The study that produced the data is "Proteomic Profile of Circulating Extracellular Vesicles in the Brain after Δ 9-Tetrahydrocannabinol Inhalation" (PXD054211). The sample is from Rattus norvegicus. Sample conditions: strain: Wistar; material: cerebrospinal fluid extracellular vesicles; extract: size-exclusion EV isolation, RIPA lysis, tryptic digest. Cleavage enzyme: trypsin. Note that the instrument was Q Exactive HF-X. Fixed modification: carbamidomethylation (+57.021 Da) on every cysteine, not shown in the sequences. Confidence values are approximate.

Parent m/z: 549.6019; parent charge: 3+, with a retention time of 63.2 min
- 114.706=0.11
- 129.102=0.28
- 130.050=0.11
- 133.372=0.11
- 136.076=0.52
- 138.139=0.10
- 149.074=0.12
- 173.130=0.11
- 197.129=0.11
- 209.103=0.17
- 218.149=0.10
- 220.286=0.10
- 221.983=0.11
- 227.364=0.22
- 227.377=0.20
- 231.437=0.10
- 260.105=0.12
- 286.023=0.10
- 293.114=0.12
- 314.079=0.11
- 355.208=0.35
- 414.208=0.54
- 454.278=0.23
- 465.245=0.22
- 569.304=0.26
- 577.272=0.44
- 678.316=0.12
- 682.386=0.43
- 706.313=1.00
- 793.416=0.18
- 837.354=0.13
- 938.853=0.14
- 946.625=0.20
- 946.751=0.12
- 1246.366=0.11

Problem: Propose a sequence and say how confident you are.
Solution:
* RQEYEMQLDVHAK: 99%

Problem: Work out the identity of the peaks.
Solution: 129.10: y1-H2O; 136.08: Imm-Y; 209.10: internal HA; 218.15: y2; 260.11: internal MQ; 293.11: internal EY; 355.21: y3; 414.21: b3; 454.28: y4; 465.25: internal LDVH; 569.30: y5; 577.27: b4; 678.32: a5; 682.39: y6; 706.31: b5; 793.42: y7-NH3; 837.35: b6

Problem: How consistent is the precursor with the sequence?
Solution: Calculated m/z 549.6034 implies an error of -2.6 ppm.

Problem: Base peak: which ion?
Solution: The ion observed at m/z 706.313 is b5. It represents the first 5 residues (RQEYE), charge 1+.

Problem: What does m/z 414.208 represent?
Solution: At m/z 414.208: b3, corresponding to the first 3 residues (RQE), charge 1+.

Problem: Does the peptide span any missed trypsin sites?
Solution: Cleavage was missed after R1, for a total of 1.